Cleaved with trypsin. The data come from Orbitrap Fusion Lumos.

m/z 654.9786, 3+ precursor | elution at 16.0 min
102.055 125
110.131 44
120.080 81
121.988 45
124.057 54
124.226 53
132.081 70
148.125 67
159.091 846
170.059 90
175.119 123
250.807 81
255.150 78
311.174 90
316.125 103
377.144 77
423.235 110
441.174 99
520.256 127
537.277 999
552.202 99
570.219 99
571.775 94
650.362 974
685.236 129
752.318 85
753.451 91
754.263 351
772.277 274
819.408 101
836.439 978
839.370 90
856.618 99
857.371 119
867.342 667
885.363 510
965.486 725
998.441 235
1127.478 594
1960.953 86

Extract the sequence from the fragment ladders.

The 3+ precursor at m/z 654.9786 corresponds to a neutral mass of 1961.914 Da.

The y series goes from the C-terminus, and its starting value is water plus a proton (19.018):
y1 175.119: +156.101 = R
y3 423.235: +248.116 = a gap consistent with F + T
y4 537.277: +114.042 = N
y5 650.362: +113.085 = L/I
y6 836.439: +186.077 = W
y7 965.486: +129.047 = E
Beyond the last y ion, up to the whole peptide (MH+): 997.44 = an unassigned stretch

b-ion series, N-terminus onward, starting at 1.007 (a proton):
b? 441.174: +440.167 = an unassigned stretch
b? 570.219: +129.045 = E
b? 685.236: +115.017 = D
b? 772.277: +87.041 = S
b? 885.363: +113.086 = L/I
b? 998.441: +113.078 = L/I
b? 1127.478: +129.037 = E

What the steps support is <gap 440.167>EDSLLEWLN<gap 248.116>R; they leave the rest open. Leu and Ile weigh the same, so both are written L.

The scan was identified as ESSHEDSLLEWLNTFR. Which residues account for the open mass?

440.167: ESSH, 440.166 by calculation
248.116: TF, 248.116 by calculation
Calculated mass 1961.912 Da; observed 1961.914 Da.

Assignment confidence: 0.99
Fragment ions:
102.055	a1
120.080	imm. F
159.091	imm. W
175.119	y1
423.235	y3
441.174	b4
520.256	y4-17
537.277	y4
552.202	b5-18
570.219	b5
650.362	y5
685.236	b6
754.263	b7-18
772.277	b7
819.408	y6-17
836.439	y6
867.342	b8-18
885.363	b8
965.486	y7
998.441	b9
1127.478	b10